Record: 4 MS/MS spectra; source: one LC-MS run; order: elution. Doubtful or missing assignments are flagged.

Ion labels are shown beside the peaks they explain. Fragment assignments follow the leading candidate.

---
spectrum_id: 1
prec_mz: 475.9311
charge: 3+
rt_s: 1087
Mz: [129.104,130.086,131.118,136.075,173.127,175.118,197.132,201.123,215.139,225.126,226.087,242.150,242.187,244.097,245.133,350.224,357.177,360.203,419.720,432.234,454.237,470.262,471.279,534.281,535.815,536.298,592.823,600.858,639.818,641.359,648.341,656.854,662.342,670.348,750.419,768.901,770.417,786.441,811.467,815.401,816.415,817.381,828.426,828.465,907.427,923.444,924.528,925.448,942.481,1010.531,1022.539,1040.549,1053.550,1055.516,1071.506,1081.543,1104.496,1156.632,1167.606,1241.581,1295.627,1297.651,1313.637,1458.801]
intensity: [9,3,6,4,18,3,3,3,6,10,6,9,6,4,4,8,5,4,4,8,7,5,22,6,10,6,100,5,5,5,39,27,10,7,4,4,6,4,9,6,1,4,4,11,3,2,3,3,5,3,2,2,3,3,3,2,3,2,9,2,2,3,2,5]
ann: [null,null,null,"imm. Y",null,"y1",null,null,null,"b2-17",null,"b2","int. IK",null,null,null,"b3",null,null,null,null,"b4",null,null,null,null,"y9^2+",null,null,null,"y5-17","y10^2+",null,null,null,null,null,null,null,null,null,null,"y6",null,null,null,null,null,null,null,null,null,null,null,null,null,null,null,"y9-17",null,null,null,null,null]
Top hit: IQDIKYFTELR
Confidence in the match: likely, 70%
Could also be: none of these - long shot, 30%
Observed mass: 1424.771 Da

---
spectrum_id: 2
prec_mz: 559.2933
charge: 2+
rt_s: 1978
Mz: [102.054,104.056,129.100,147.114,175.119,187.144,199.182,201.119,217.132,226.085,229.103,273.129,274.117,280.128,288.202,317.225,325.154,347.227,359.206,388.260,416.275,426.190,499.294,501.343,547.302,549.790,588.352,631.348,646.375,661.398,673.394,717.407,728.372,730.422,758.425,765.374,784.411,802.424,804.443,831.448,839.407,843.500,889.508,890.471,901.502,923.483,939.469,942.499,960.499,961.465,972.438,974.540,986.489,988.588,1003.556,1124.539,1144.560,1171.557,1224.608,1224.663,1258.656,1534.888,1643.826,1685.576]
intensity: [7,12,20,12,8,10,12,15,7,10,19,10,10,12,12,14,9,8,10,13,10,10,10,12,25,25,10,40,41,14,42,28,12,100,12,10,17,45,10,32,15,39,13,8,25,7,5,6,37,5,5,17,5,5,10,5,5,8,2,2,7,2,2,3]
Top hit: unassigned
Observed mass: 1116.572 Da

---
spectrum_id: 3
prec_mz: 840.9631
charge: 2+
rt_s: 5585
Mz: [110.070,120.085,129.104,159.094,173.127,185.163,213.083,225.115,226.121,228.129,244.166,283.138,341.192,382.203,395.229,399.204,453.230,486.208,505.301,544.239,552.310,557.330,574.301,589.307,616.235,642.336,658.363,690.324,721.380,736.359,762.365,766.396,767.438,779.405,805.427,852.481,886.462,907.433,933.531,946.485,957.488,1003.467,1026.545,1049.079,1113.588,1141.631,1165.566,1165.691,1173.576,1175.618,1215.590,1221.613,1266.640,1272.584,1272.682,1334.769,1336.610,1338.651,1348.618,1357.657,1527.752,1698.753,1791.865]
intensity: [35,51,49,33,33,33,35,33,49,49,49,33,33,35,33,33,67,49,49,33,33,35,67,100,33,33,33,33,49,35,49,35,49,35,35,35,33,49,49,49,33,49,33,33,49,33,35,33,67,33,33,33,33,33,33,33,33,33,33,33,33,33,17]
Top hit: no confident match
Observed mass: 1679.912 Da

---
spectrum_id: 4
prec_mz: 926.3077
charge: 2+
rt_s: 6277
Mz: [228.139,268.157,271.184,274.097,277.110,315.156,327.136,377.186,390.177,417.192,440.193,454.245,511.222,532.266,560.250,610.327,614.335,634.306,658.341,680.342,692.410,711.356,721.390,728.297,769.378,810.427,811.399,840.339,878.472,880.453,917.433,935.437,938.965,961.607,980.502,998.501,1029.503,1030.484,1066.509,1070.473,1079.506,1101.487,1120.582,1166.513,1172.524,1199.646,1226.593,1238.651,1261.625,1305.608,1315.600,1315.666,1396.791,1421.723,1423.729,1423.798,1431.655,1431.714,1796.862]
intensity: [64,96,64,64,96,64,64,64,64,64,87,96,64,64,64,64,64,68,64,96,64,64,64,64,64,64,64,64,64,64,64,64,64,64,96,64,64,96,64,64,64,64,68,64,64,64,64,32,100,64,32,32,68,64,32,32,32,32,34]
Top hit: no peptide assigned
Observed mass: 1850.601 Da

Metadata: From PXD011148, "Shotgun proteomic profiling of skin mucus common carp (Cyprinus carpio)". Taxon: Cyprinus carpio. Sample details: material: skin mucus; treatment: non-exposed control; group: non-exposed control. Cleaved with trypsin. The measurements were made on TripleTOF 5600.